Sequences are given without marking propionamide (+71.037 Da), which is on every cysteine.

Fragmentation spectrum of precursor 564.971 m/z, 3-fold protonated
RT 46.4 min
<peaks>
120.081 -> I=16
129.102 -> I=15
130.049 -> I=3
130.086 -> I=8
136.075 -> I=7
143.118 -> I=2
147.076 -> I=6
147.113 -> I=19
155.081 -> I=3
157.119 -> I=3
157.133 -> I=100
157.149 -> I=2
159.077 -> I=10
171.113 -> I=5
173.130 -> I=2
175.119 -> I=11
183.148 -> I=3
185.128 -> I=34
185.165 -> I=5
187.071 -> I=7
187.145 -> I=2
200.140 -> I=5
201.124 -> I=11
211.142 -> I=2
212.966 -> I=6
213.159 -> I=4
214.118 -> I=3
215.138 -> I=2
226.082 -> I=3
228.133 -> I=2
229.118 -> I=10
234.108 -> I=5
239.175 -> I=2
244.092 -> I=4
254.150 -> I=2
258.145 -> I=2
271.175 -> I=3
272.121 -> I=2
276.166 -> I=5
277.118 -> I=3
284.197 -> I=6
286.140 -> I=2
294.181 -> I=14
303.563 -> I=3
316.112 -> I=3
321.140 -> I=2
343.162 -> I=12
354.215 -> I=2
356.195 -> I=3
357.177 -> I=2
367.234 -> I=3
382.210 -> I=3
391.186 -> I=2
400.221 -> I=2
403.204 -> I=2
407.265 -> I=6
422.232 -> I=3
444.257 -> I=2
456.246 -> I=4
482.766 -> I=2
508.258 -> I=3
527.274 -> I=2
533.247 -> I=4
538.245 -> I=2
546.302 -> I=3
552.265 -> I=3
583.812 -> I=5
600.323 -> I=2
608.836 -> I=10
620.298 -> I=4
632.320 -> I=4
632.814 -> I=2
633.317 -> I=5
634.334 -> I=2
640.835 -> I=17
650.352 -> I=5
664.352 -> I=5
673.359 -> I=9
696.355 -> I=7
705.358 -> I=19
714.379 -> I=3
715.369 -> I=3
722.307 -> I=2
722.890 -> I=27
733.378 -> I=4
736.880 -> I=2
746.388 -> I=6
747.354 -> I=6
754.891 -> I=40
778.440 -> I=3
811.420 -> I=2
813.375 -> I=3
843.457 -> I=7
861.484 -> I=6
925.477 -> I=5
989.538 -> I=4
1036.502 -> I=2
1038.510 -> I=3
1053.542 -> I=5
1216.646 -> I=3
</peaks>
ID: AIVENLQM[+15.9949]KNELFK
Estimated confidence: 99%
Lower-ranked matches: none in contention
Molecular formula: C75H125N19O23S
Cleavages seen: 11 of 13
Observed mass: 1691.891 Da
Specificity: one end was not made by the enzyme
Order not fixed by the main ion series: A1-I2, N10-E11
Peak annotations: 157.13 = a2, 754.89 = y12++, 185.13 = b2, 722.89 = y12-CH4SO++, 705.36 = y11++, 147.11 = y1, 640.84 = y10++, 120.08 = immonium F, 129.10 = y1-H2O, 294.18 = y2, 343.16 = internal VEN, 201.12 = internal VE-CO, 608.84 = y10-CH4SO++, 229.12 = internal VE, 673.36 = y11-CH4SO++, 130.09 = y1-NH3, 696.36 = y11-H2O++, 407.27 = y3, 284.20 = b3, 746.39 = y12-NH3++, 861.48 = y7-CH4SO, 200.14 = internal NL-CO, 925.48 = y7, 633.32 = y5-NH3, 185.17 = internal IV-CO, 650.35 = y5, 1053.54 = y8, 583.81 = y9++, 213.16 = internal IV, 989.54 = y8-CH4SO, 632.32 = y10-NH3++, 456.25 = internal IVEN, 244.09 = internal EN, 226.08 = internal EN-H2O, 356.20 = internal NLQ, 778.44 = y6, 1036.50 = y8-NH3, 228.13 = internal NL, 527.27 = b5, 357.18 = internal ENL

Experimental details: Source species: Bos taurus. Conditions of this sample: strain: German Holstein; material: kidney cortex and medulla; medium: total mixed ration, 15% crude protein. Digestion enzyme: trypsin. Acquired on Q Exactive HF.